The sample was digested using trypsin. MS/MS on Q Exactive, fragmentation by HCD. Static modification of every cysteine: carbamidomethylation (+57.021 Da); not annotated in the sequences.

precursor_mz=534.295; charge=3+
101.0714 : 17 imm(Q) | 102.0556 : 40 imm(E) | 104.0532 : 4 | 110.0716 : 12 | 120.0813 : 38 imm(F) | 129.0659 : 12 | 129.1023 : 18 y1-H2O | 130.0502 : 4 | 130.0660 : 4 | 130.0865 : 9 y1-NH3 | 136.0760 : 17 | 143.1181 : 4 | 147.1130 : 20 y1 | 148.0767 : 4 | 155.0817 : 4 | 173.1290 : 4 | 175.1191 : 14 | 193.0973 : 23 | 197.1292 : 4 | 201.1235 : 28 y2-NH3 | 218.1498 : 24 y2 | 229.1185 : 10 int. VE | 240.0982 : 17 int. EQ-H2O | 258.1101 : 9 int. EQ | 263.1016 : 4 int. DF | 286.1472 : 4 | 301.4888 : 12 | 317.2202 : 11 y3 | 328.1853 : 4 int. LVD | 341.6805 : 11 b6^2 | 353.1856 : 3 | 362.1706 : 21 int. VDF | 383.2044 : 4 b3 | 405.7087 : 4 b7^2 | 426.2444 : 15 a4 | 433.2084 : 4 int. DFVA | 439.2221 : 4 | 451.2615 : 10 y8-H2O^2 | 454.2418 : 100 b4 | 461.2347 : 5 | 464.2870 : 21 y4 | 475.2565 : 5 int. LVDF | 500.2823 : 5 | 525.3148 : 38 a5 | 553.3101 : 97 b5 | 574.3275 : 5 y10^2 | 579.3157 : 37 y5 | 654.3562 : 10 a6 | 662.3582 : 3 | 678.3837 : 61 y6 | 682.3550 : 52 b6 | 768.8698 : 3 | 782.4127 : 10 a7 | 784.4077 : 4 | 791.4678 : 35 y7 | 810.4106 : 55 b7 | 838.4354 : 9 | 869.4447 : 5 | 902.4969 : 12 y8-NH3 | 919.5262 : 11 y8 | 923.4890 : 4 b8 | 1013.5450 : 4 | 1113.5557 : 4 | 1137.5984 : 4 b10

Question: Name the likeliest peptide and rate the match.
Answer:
  REPAVEQLVDFVAK | 0.99

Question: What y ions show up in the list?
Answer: y1, y2, y3, y4, y5, y6, y7, y8 and y10.

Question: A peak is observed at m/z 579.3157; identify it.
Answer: What appears at m/z 579.3157 is y5, namely the last 5 residues (DFVAK), charge 1+.